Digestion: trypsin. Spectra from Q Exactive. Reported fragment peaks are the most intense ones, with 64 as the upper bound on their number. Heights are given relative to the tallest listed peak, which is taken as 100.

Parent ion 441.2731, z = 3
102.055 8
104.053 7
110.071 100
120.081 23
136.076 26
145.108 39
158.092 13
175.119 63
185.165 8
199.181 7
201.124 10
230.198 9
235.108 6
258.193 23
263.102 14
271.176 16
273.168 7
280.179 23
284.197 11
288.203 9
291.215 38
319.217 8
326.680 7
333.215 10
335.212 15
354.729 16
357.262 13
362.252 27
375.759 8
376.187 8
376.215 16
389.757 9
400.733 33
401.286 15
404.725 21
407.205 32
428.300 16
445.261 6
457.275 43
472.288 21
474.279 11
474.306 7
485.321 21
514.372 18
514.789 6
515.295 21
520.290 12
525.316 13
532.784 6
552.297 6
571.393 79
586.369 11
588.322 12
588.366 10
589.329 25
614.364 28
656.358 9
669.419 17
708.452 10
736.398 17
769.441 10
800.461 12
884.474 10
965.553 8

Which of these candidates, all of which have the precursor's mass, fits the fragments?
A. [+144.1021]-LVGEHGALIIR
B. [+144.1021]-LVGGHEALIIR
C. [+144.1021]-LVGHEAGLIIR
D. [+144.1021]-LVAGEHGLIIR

Candidate D. A count of matched b and y ions gives 8 for A, 8 for B, 10 for C and 15 for D.

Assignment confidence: 99%
Assigned peaks: 102.06 immonium E; 110.07 immonium H; 145.11 cleaved tag; 158.09 y1-NH3; 175.12 y1; 230.20 a1; 258.19 b1; 271.18 y2-NH3; 284.20 internal GLI; 288.20 y2; 354.73 y6^2; 357.26 b2; 376.22 b6^2; 401.29 y3; 404.73 b7^2; 428.30 b3; 474.28 y9-H2O^2; 485.32 b4; 514.37 y4; 571.39 y5; 586.37 a5; 614.36 b5; 708.45 y6; 965.55 y9